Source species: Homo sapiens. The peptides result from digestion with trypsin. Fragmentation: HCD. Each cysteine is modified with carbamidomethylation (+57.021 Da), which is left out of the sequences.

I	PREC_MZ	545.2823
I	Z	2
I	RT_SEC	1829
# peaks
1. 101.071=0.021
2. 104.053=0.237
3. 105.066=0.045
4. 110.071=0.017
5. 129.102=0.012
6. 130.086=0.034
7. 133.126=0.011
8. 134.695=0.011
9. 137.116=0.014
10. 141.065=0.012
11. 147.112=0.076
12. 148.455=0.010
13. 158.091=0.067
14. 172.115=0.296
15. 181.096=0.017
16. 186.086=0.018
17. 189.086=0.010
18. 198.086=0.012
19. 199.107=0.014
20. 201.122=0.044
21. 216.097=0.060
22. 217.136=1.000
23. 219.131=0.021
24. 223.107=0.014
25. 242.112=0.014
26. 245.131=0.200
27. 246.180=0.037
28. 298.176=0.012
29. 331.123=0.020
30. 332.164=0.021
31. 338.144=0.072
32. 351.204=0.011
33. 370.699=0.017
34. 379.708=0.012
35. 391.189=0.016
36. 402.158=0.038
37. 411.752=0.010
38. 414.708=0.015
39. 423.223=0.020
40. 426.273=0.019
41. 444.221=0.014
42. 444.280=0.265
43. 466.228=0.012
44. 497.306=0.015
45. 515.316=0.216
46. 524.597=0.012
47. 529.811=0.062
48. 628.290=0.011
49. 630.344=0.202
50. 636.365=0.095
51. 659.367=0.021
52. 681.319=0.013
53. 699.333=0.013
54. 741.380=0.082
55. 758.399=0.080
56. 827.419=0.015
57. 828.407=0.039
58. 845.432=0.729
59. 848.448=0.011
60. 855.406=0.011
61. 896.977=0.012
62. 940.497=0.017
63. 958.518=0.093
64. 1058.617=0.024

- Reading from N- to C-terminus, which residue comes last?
  K, lysine.

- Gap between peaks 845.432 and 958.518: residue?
  Difference 113.086, in line with leucine or isoleucine (L/I) (residue mass 113.084).

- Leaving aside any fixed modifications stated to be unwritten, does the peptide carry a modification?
  No, there is none to report.

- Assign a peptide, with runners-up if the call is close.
  MLSQDAPTVK (99%)

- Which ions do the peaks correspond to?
  y1 at 147.112 | y2 at 246.180 | y4 at 444.280 | y5 at 515.316 | y6 at 630.344 | y7 at 758.399 | y7^2+ at 379.708 | y8 at 845.432 | y8^2+ at 423.223 | y9 at 958.518 | b2 at 245.131 | b3 at 332.164 | y1-18 at 129.102 | y1-17 at 130.086 | y4-18 at 426.273 | y5-18 at 497.306 | y7-17 at 741.380 | y7-18^2+ at 370.699 | y8-18 at 827.419 | y8-17 at 828.407 | y8-17^2+ at 414.708 | y9-18 at 940.497 | a2 at 217.136 | internal PT-18 at 181.096 | internal SQ-18 at 198.086 | internal PT at 199.107 | internal LS at 201.122 | internal SQ at 216.097 | internal PTV at 298.176 | internal SQD at 331.123 | internal SQDA at 402.158 | Imm-Q at 101.071 | Imm-M at 104.053

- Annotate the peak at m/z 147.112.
  At m/z 147.112 the ion is y1, which denotes the last residue (K), charge 1+.

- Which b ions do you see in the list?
  b2 and b3.

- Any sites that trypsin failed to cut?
  Missed sites: 0.

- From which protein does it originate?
  Nibrin (NBN, O60934), residues 395 to 404.